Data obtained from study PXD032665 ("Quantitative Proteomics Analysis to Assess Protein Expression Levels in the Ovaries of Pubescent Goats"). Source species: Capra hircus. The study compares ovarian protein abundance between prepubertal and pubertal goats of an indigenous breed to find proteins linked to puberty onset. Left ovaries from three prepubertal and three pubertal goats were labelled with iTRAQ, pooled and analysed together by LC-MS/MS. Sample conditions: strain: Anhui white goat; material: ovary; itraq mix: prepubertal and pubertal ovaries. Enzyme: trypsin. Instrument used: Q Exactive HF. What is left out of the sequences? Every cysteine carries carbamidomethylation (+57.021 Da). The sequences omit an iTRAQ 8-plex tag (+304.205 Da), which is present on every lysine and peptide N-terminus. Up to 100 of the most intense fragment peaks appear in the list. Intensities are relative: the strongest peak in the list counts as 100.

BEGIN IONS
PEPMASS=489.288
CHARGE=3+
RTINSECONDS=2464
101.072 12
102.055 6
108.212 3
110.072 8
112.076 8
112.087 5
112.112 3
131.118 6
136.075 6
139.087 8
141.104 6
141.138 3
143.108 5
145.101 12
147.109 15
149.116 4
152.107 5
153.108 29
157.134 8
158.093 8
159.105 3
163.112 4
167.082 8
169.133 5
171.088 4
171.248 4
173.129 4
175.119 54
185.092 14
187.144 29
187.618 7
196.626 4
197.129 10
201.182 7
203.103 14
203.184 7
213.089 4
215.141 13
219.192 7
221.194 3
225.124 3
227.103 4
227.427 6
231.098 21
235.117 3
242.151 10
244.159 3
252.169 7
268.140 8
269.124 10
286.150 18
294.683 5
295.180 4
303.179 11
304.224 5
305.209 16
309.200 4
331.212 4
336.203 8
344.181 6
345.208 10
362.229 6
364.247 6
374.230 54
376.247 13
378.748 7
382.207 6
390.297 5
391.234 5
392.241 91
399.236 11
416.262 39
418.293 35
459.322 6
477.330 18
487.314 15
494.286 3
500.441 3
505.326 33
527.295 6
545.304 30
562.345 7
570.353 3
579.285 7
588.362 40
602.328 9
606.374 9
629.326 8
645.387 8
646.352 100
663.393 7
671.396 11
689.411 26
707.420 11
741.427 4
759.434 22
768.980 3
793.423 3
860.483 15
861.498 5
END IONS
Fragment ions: immonium Q = 101.072, immonium E = 102.055, immonium R-NH3 = 112.087, y1-NH3 = 158.093, y1 = 175.119, int. TT-H2O = 185.092, int. LT-CO = 187.144, int. LT-H2O = 197.129, int. TT = 203.103, int. TE-H2O = 213.089, int. LT = 215.141, int. TE = 231.098, int. LQ = 242.151, y2-NH3 = 286.150, y2 = 303.179, int. ITE = 344.181, a1 = 364.247, b1 = 392.241, y3-NH3 = 399.236, y3 = 416.262, a2 = 477.330, b2-H2O = 487.314, b2 = 505.326, y4-H2O = 527.295, y4 = 545.304, b3-H2O = 588.362, b3 = 606.374, y5-NH3 = 629.326, y5 = 646.352, b4-H2O = 689.411, b4 = 707.420, y6-H2O = 741.427, y6 = 759.434, y7 = 860.483
ID: SLTTITELQR [0.99]
Modified residues: only the fixed ones | Formula: C56[13C]7H112N17[15N]O21 | Intensity explained: 59% | Bond coverage: 9 of 9 | Residues the ladder does not order: none